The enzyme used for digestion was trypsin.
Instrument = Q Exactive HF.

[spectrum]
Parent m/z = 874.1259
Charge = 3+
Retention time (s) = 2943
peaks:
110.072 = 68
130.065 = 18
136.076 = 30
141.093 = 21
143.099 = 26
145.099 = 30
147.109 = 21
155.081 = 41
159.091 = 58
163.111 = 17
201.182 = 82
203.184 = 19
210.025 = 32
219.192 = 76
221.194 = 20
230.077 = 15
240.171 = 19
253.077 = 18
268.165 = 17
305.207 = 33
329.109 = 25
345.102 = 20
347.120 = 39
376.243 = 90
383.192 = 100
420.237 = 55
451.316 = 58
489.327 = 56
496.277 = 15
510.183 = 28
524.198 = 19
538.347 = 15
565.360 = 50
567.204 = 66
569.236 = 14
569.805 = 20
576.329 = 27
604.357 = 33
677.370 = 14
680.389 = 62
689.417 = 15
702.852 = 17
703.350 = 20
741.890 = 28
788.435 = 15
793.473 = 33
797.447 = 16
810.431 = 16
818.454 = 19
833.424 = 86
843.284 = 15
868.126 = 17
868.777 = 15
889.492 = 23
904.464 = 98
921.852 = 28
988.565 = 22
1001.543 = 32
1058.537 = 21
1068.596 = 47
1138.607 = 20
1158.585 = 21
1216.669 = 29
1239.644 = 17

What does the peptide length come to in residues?
It has 18 residues.

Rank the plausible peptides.
[iTRAQ8plex]-DGVIEAVIDHEHGFMQSK[iTRAQ8plex]
Posterior probability: 99%

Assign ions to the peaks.
110.072: imm(H)
420.237: b1
451.316: y1
538.347: y2
569.805: y7^2
576.329: b3
677.370: b10^2
689.417: b4
702.852: y9^2
703.350: y9^2 13C
741.890: b11^2
797.447: y4
810.431: b12^2
818.454: b5
868.126: prec-H2O^3
889.492: b6
988.565: b7
1001.543: y6
1138.607: y7
1216.669: b9

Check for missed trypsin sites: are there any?
Count: 0.

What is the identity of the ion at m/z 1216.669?
The signal at m/z 1216.669 is annotated b9: the first 9 residues (DGVIEAVID), charge 1+.

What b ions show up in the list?
b1, b3, b4, b5, b6, b7, b9, b10, b11 and b12.